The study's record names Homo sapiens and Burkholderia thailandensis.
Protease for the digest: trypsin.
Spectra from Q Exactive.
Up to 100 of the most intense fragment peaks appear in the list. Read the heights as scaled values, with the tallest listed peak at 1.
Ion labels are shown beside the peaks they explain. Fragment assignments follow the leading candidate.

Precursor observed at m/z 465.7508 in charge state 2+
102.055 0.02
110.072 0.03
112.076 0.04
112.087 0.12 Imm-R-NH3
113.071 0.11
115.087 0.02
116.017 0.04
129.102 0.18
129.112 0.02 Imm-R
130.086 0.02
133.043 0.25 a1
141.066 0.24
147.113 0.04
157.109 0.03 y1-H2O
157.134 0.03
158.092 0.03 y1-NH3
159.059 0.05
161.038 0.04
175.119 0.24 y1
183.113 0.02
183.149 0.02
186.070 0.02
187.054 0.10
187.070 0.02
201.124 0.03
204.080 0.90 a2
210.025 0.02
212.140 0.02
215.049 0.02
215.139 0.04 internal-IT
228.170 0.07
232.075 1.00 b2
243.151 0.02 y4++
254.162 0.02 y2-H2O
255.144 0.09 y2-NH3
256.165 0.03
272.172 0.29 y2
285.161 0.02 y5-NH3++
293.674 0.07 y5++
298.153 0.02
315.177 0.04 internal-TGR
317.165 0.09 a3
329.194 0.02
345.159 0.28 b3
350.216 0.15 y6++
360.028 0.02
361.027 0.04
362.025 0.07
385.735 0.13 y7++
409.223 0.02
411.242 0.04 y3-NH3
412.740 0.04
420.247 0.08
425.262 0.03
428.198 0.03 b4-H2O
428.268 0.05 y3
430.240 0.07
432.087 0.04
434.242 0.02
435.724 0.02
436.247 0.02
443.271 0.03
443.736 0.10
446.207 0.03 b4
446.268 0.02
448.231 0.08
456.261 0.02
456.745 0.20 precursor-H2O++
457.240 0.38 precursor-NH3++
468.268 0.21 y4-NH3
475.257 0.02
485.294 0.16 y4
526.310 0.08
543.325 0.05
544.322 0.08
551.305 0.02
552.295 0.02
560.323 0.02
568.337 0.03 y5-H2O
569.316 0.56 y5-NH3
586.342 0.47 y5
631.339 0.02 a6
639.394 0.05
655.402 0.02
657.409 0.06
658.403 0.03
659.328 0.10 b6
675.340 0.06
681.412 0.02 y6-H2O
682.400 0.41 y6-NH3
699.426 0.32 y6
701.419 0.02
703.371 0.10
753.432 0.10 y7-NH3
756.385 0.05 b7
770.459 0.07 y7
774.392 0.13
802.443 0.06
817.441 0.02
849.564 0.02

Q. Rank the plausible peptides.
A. C(+57.02)AITGRPR (confidence 99%)